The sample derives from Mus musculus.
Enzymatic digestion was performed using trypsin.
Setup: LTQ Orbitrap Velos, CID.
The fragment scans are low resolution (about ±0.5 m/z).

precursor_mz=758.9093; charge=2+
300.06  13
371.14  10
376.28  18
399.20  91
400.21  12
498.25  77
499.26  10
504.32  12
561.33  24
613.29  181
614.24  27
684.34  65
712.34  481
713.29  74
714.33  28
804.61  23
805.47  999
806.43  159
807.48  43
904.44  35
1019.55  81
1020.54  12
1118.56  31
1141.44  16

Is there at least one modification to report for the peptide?
Yes. Present: N-ethylmaleimide on C1 and a TMT 6/10/11-plex tag on K12.

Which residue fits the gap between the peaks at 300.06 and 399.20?
Measured gap 99.14 versus residue mass 99.07: a match to valine (V).

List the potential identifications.
C(nem)AVVDVPFGGAK(tmt) (confident)

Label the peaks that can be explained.
300.06 (b2) | 371.14 (a3) | 376.28 (y1) | 399.20 (b3) | 400.21 (b3 isotope) | 498.25 (b4) | 499.26 (b4 isotope) | 504.32 (y3) | 561.33 (y4) | 613.29 (b5) | 614.24 (b5 isotope) | 684.34 (a6) | 712.34 (b6) | 713.29 (b6 isotope) | 805.47 (y6) | 806.43 (y6 isotope) | 904.44 (y7) | 1019.55 (y8) | 1020.54 (y8 isotope) | 1118.56 (y9) | 1141.44 (b11)